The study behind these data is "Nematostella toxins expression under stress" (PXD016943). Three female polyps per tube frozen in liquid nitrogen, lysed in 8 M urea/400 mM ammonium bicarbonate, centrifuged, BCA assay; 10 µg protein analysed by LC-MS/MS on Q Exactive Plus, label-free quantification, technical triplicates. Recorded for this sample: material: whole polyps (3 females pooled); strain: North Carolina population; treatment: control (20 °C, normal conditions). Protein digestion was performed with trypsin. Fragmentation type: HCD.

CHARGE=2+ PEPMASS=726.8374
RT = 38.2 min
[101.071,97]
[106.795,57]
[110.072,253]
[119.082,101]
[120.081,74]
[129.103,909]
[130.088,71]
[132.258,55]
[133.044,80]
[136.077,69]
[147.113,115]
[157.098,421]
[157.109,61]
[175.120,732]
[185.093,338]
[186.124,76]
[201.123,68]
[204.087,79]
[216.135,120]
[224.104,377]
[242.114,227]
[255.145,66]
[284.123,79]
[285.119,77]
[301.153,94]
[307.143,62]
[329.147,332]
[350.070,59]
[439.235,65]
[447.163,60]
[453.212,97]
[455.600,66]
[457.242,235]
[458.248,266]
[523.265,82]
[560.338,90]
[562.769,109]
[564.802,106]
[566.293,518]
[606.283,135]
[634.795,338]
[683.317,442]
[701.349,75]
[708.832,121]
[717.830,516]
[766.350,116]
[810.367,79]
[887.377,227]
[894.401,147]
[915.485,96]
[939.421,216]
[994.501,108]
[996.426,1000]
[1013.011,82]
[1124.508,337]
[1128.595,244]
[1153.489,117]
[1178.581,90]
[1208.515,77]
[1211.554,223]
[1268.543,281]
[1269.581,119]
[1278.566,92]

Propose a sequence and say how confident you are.
SPGSKGEEDIYDR
Chance of being right: 99%
Alternative assignments: none in contention

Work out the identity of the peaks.
immonium Y at 136.077, a(2) at 157.098, y(1)-H2O at 157.109, y(1) at 175.120, b(2) at 185.093, internal KG at 186.124, internal SK at 216.135, b(3)-H2O at 224.104, b(3) at 242.114, a(4) at 301.153, b(4) at 329.147, b(5)-H2O at 439.235, y(3) at 453.212, b(5) at 457.242, y(9)²⁺ at 562.769, y(4) at 566.293, y(10)²⁺ at 606.283, y(11)²⁺ at 634.795, y(12)²⁺ at 683.317, precursor-H2O²⁺ at 717.830, y(6) at 810.367, b(9) at 887.377, y(7) at 939.421, y(8) at 996.426, y(9) at 1124.508, y(10) at 1211.554, b(12) at 1278.566

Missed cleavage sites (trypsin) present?
1: after K5.

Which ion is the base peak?
The ion at m/z 996.426 is y(8), corresponding to the last 8 residues (GEEDIYDR), charge 1+.

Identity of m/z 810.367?
m/z 810.367 is assigned as y(6), that is, the last 6 residues (EDIYDR), charge 1+.

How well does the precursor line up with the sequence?
The calculated m/z comes out at 726.8337, for an error of +5.1 ppm.